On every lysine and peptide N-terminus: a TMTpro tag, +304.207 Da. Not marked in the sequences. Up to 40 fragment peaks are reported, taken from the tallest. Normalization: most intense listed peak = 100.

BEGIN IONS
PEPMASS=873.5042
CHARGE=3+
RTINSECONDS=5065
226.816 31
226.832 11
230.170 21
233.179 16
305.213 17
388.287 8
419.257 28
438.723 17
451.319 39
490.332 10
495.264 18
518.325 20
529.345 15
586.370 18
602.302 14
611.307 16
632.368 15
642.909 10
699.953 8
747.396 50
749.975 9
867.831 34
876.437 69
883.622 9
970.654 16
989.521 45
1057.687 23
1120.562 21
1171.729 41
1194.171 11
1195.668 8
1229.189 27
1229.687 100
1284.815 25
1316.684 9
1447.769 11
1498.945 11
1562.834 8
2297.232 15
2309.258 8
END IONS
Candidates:
#1 NVNDELMTLLNSSKK, probability 0.99
Precursor error: -0.9 ppm | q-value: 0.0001 | Protein match: Iron-containing redox enzyme family protein (Bd2464, Q6MKD5) | Measured neutral mass: 2617.491 Da | Order not shown by the fragments: T8-L9
Peaks accounted for: {"451.319": "y1+", "883.622": "y2+", "970.654": "y3+", "1057.687": "y4+", "529.345": "y4++", "1171.729": "y5+", "586.370": "y5++", "1284.815": "y6+", "642.909": "y6++", "1498.945": "y8+", "749.975": "y8++", "419.257": "b1+", "518.325": "b2+", "632.368": "b3+", "747.396": "b4+", "876.437": "b5+", "989.521": "b6+", "1120.562": "b7+", "1447.769": "b10+", "1316.684": "b9-H2O+", "490.332": "a2+", "867.831": "precursor-NH3+++", "305.213": "whole tag"}

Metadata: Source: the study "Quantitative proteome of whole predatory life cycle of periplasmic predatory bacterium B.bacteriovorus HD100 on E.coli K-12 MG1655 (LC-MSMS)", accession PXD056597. The sample originates from Bdellovibrio bacteriovorus HD100. Experimental condition: strain: HD100 and K-12 MG1655; material: cell pellet; genotype: wild type; medium: Ca/HEPES buffer. The protease here was trypsin. Mass spectrometer: Orbitrap Fusion Lumos.